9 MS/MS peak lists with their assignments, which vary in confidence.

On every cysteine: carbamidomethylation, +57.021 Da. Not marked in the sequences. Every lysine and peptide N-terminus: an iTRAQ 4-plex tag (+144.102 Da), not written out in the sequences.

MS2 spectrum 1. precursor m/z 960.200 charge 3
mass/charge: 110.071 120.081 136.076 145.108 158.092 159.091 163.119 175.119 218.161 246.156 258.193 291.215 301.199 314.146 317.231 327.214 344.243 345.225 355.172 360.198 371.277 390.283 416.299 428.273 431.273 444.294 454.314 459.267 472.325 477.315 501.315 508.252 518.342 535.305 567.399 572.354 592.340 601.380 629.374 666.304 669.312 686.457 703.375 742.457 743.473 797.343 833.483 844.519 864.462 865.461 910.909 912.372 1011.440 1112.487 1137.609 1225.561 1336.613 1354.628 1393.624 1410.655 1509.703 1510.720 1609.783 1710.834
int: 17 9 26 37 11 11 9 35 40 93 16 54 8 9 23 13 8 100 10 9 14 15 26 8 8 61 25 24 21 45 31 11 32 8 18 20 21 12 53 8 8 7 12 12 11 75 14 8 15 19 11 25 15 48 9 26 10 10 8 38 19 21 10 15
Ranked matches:
  IITITGTQDQIQNAQYLLQN[Deamidated]SVK	0.99
Backbone bonds with an ion: 11 of 22 | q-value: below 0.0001 | Precursor neutral mass: 2877.578 Da
Ions assigned: 291.215 is y1+ | 390.283 is y2+ | 477.315 is y3+ | 592.340 is y4+ | 833.483 is y6+ | 258.193 is b1+ | 371.277 is b2+ | 472.325 is b3+ | 686.457 is b5+ | 743.473 is b6+ | 844.519 is b7+ | 703.375 is y5-NH3+ | 454.314 is b3-H2O+ | 567.399 is b4-H2O+ | 314.146 is int QNA | 136.076 is Imm-Y | 145.108 is tag ion

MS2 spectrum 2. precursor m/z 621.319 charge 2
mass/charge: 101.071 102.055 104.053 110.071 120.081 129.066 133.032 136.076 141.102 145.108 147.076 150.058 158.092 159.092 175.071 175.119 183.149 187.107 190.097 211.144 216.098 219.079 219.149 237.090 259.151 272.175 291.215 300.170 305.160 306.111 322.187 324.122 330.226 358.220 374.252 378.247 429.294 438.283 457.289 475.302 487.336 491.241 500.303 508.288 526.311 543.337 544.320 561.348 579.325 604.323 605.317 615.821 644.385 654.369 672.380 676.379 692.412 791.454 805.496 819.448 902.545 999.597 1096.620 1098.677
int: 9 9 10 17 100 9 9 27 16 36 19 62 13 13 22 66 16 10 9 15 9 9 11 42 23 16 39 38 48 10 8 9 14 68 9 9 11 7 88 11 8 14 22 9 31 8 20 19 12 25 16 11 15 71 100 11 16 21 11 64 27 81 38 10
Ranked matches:
  NVVSQFVSSM	0.99
Backbone bonds with an ion: 9 of 9 | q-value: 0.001 | Precursor neutral mass: 1240.623 Da | Termini: one end was not made by the enzyme
Ions assigned: 150.058 is y1+ | 237.090 is y2+ | 324.122 is y3+ | 259.151 is b1+ | 358.220 is b2+ | 457.289 is b3+ | 544.320 is b4+ | 672.380 is b5+ | 819.448 is b6+ | 219.079 is y2-H2O+ | 306.111 is y3-H2O+ | 526.311 is b4-H2O+ | 654.369 is b5-H2O+ | 330.226 is a2+ | 429.294 is a3+ | 644.385 is a5+ | 791.454 is a6+ | 147.076 is int SS-CO | 175.071 is int SS | 187.107 is int VS | 216.098 is int SQ | 101.071 is Imm-Q | 104.053 is Imm-M | 120.081 is Imm-F | 145.108 is tag ion

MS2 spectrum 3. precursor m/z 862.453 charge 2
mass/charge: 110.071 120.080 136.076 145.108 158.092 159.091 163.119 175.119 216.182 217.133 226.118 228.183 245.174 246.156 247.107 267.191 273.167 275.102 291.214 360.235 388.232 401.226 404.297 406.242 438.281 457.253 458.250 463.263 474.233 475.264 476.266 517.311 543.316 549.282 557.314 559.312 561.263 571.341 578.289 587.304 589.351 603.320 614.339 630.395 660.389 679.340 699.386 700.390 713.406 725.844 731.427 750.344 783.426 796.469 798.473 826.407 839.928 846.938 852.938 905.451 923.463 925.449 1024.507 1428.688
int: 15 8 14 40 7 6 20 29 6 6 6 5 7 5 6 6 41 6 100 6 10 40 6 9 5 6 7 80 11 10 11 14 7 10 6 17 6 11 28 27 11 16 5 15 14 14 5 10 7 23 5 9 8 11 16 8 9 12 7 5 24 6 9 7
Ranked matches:
  QQWITPFTN[Deamidated]GDK	0.99
Backbone bonds with an ion: 11 of 11 | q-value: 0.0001 | Precursor neutral mass: 1722.891 Da
Ions assigned: 291.214 is y1+ | 406.242 is y2+ | 463.263 is y3+ | 578.289 is y4+ | 679.340 is y5+ | 826.407 is y6+ | 923.463 is y7+ | 1024.507 is y8+ | 273.167 is b1+ | 401.226 is b2+ | 587.304 is b3+ | 700.390 is b4+ | 388.232 is y2-H2O+ | 561.263 is y4-NH3+ | 905.451 is y7-H2O+ | 783.426 is b5-H2O+ | 245.174 is a1+ | 559.312 is a3+ | 120.080 is Imm-F | 159.091 is Imm-W | 145.108 is tag ion

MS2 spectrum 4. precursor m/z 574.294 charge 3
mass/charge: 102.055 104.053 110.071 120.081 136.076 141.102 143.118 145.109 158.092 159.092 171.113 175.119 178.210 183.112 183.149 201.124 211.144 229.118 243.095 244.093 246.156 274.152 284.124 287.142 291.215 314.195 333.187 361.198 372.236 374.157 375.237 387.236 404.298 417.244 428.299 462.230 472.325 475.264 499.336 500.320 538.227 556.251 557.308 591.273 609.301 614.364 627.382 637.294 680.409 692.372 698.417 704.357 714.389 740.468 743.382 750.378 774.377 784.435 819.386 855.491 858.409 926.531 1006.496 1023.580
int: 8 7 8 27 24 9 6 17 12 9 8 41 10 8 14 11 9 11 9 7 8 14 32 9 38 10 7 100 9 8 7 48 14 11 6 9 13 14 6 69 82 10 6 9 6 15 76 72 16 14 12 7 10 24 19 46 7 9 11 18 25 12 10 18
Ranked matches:
  YDDVLIN[Deamidated]GLPDWR	0.90
Backbone bonds with an ion: 8 of 12 | Precursor neutral mass: 1719.860 Da
Ions assigned: 175.119 is y1+ | 361.198 is y2+ | 287.142 is y4++ | 743.382 is y6+ | 858.409 is y7+ | 538.227 is b3+ | 637.294 is b4+ | 750.378 is b5+ | 158.092 is y1-NH3+ | 556.251 is y4-NH3+ | 609.301 is a4+ | 136.076 is Imm-Y | 159.092 is Imm-W | 145.109 is tag ion

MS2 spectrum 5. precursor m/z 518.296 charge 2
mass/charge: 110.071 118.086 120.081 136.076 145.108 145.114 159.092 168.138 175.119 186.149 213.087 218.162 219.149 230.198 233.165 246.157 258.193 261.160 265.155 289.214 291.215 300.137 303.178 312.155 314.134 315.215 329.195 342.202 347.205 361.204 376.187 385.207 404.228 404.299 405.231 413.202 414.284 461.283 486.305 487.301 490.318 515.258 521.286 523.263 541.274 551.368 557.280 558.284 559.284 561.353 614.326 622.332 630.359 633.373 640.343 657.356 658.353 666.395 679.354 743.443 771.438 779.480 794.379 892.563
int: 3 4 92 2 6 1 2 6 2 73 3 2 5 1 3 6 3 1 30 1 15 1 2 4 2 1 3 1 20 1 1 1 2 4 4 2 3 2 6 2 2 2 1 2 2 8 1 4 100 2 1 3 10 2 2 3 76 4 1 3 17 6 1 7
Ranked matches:
  TTPDVIFV	0.99
Backbone bonds with an ion: 6 of 7 | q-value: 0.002 | Precursor neutral mass: 1034.577 Da | Termini: one end was not made by the enzyme
Ions assigned: 118.086 is y1+ | 265.155 is y2+ | 246.157 is b1+ | 347.205 is b2+ | 559.284 is b4+ | 658.353 is b5+ | 771.438 is b6+ | 329.195 is b2-H2O+ | 541.274 is b4-H2O+ | 640.343 is b5-H2O+ | 218.162 is a1+ | 630.359 is a5+ | 743.443 is a6+ | 213.087 is int PD | 233.165 is int IF-CO | 261.160 is int IF | 312.155 is int PDV | 314.134 is int TPD | 413.202 is int TPDV | 120.081 is Imm-F | 145.108 is tag ion

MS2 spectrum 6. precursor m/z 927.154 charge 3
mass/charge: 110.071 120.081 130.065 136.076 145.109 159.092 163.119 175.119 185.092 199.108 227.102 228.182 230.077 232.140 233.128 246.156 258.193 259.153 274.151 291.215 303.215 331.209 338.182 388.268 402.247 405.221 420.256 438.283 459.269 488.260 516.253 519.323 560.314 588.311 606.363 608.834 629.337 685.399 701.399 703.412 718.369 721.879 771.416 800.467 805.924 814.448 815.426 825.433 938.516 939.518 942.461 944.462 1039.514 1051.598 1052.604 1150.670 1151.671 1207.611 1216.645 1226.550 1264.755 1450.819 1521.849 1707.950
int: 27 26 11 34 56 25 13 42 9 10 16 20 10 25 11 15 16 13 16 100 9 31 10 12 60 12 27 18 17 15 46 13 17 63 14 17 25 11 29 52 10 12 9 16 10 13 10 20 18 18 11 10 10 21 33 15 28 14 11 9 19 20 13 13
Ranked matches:
  ENQLWEKPEVSFWNPSVEK as its M+1 isotope	0.98
Backbone bonds with an ion: 13 of 18 | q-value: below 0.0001 | Precursor neutral mass: 2778.440 Da (M+1 peak)
Ions assigned: 291.215 is y1+ | 420.256 is y2+ | 519.323 is y3+ | 606.363 is y4+ | 703.412 is y5+ | 274.151 is b1+ | 516.253 is b3+ | 629.337 is b4+ | 815.426 is b5+ | 944.462 is b6+ | 1216.645 is b7+ | 608.834 is b7++ | 721.879 is b9++ | 771.416 is b10++ | 402.247 is y2-H2O+ | 685.399 is y5-H2O+ | 805.924 is b11-H2O++ | 246.156 is a1+ | 488.260 is a3+ | 120.081 is Imm-F | 159.092 is Imm-W | 145.109 is tag ion

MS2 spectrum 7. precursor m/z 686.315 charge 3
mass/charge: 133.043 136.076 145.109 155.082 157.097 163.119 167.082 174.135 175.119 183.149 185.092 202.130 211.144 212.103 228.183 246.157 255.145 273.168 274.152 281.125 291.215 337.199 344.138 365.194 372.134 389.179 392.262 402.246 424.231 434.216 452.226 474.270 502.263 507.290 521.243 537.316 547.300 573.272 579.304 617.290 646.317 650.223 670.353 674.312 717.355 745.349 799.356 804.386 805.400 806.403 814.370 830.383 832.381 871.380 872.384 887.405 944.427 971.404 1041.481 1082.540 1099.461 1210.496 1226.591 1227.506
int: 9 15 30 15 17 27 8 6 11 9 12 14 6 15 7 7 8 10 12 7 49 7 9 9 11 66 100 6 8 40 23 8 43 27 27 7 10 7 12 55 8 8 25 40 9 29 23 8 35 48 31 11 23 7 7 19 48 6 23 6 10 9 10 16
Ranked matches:
  EDLN[Deamidated]GASPSPGGCYDTK	0.99
Backbone bonds with an ion: 15 of 16 | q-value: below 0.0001 | Precursor neutral mass: 2055.923 Da
Ions assigned: 291.215 is y1+ | 392.262 is y2+ | 507.290 is y3+ | 670.353 is y4+ | 830.383 is y5+ | 887.405 is y6+ | 944.427 is y7+ | 1041.481 is y8+ | 521.243 is y8++ | 274.152 is b1+ | 389.179 is b2+ | 502.263 is b3+ | 617.290 is b4+ | 674.312 is b5+ | 745.349 is b6+ | 832.381 is b7+ | 814.370 is b7-H2O+ | 246.157 is a1+ | 474.270 is a3+ | 646.317 is a5+ | 717.355 is a6+ | 804.386 is a7+ | 155.082 is int PG | 157.097 is int SP-CO | 167.082 is int SP-H2O | 185.092 is int SP | 212.103 is int PGG | 372.134 is int PGGC | 650.223 is int PGGCYD | 133.043 is Imm-C(cam) | 136.076 is Imm-Y | 145.109 is tag ion

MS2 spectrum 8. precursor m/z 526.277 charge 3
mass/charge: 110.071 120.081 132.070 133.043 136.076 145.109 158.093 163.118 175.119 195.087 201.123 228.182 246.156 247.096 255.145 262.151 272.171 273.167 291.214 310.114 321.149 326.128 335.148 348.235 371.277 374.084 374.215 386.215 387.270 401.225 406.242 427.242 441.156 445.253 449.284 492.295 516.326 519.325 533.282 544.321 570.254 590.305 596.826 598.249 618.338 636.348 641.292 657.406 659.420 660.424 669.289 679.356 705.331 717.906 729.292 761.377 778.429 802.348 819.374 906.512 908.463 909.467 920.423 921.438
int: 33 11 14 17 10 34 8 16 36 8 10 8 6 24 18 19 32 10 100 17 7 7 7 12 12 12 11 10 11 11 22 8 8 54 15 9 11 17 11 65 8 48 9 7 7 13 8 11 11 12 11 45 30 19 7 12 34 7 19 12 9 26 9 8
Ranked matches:
  QTAVITNN[Deamidated]GFNPR	0.99
Backbone bonds with an ion: 12 of 12 | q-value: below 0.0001 | Precursor neutral mass: 1575.809 Da
Ions assigned: 175.119 is y1+ | 272.171 is y2+ | 386.215 is y3+ | 533.282 is y4+ | 590.305 is y5+ | 705.331 is y6+ | 819.374 is y7+ | 920.423 is y8+ | 273.167 is b1+ | 374.215 is b2+ | 445.253 is b3+ | 544.321 is b4+ | 657.406 is b5+ | 158.093 is y1-NH3+ | 255.145 is y2-NH3+ | 802.348 is y7-NH3+ | 427.242 is b3-H2O+ | 516.326 is a4+ | 120.081 is Imm-F | 145.109 is tag ion

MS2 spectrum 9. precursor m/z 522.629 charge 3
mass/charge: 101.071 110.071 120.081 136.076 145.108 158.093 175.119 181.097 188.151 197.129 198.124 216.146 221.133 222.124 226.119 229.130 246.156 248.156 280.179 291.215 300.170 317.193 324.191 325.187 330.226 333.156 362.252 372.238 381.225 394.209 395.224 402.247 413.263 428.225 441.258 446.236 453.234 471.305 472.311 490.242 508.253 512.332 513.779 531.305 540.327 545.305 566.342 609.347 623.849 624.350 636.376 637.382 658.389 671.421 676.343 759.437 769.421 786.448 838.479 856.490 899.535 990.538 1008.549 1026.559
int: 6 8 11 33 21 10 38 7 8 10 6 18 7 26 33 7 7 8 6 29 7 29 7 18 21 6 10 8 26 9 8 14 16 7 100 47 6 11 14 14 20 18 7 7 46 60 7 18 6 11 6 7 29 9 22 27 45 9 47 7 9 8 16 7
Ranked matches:
  APQVS[Dehydrated]TPTLVEAAR	0.55
  APQVST[Dehydrated]PTLVEAAR	0.30
Precursor neutral mass: 1564.865 Da
Ions assigned for the first candidate: 175.119 is y1+ | 246.156 is y2+ | 317.193 is y3+ | 446.236 is y4+ | 545.305 is y5+ | 658.389 is y6+ | 759.437 is y7+ | 856.490 is y8+ | 1026.559 is y10+ | 513.779 is y10++ | 216.146 is b1+ | 441.258 is b3+ | 540.327 is b4+ | 609.347 is b5+ | 158.093 is y1-NH3+ | 229.130 is y2-NH3+ | 300.170 is y3-NH3+ | 428.225 is y4-H2O+ | 838.479 is y8-H2O+ | 1008.549 is y10-H2O+ | 188.151 is a1+ | 413.263 is a3+ | 512.332 is a4+ | 198.124 is int PQ-CO | 226.119 is int PQ | 325.187 is int PQV | 394.209 is int PQVS[Dehydrated] | 101.071 is Imm-Q | 145.108 is tag ion

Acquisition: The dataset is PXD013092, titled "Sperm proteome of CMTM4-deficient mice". Species of origin: Mus musculus. Conditions of this sample: material: sperm; itraq mix: Cmtm4 knockout and wild type. Proteins were cut into peptides with trypsin. These spectra were measured on Q Exactive.